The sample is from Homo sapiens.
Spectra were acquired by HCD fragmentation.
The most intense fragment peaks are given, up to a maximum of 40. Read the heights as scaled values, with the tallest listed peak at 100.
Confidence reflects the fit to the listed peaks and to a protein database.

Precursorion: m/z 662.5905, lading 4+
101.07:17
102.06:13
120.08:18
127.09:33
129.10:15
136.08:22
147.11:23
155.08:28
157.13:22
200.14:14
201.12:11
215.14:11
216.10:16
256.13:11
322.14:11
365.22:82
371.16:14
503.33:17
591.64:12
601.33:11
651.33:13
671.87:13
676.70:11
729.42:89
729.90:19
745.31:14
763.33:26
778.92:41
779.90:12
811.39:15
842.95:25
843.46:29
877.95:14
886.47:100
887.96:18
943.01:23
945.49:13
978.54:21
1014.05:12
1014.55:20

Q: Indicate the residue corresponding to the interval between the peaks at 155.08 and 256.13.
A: Observed difference: 101.05. Matching residue: threonine (T). Residue mass: 101.05.

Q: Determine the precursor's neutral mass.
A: The value is 2646.333 Da, the product of (m/z − 1.00728) and 4.

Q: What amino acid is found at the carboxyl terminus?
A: Residue: lysine (K).

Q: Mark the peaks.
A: 101.07 is imm. Q; 102.06 is imm. E; 127.09 is a2; 129.10 is y1-18; 136.08 is imm. Y; 147.11 is y1; 155.08 is b2; 200.14 is y3-17^2; 201.12 is int IS; 216.10 is int SQ; 256.13 is b3; 322.14 is int SYA; 365.22 is y6^2; 371.16 is b4; 503.33 is y4; 671.87 is y11^2; 729.42 is y6; 745.31 is b8-18; 763.33 is b8; 778.92 is y13^2; 842.95 is y14^2; 877.95 is y15-17^2; 886.47 is y15^2; 943.01 is y16^2; 945.49 is y8; 978.54 is y17^2; 1014.05 is y18^2; 1014.55 is y18^2+i

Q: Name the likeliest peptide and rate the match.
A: GPTDSYAAISQVDRLQSEPESIRK
Certainty: 99%
Other possibilities: -

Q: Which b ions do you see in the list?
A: b2, b3, b4 and b8.